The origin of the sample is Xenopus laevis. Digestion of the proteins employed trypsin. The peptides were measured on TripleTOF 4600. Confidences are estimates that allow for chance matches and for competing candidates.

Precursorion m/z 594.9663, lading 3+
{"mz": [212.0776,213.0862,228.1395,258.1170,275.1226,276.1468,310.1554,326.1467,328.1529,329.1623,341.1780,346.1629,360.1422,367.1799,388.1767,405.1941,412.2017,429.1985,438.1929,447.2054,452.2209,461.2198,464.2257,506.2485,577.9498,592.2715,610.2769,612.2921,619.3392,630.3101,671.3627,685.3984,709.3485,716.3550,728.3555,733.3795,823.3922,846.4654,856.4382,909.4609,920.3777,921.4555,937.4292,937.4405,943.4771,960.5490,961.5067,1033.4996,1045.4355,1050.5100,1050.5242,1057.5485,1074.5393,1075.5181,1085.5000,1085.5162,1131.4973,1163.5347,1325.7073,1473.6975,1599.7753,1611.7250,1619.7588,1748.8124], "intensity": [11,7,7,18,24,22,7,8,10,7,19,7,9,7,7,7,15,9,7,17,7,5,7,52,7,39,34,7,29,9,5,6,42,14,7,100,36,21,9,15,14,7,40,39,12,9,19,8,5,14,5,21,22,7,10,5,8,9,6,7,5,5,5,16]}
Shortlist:
- HHATYVNNLNITEEK (prob. 99%)
Matched intensity: 60%
Bonds covered: 11 of 14
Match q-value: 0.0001
Neutral mass: 1781.877 Da
Marked peaks: b_2 = 275.12, int. HAT = 310.16, b_3-H2O = 328.15, b_3 = 346.16, int. TEE = 360.14, y_3-NH3 = 388.18, y_3 = 405.19, b_7 2+ = 412.20, b_4-H2O = 429.20, b_4 = 447.21, y_4 = 506.25, b_5-H2O = 592.27, b_5 = 610.28, y_5 = 619.34, b_11-H2O 2+ = 630.31, b_6 = 709.35, y_6-NH3 = 716.36, y_6 = 733.38, b_7 = 823.39, y_7 = 846.47, b_8 = 937.43, y_8-NH3 = 943.48, b_9-NH3 = 1033.50, b_9 = 1050.51, y_9 = 1074.54, b_14-NH3 = 1619.76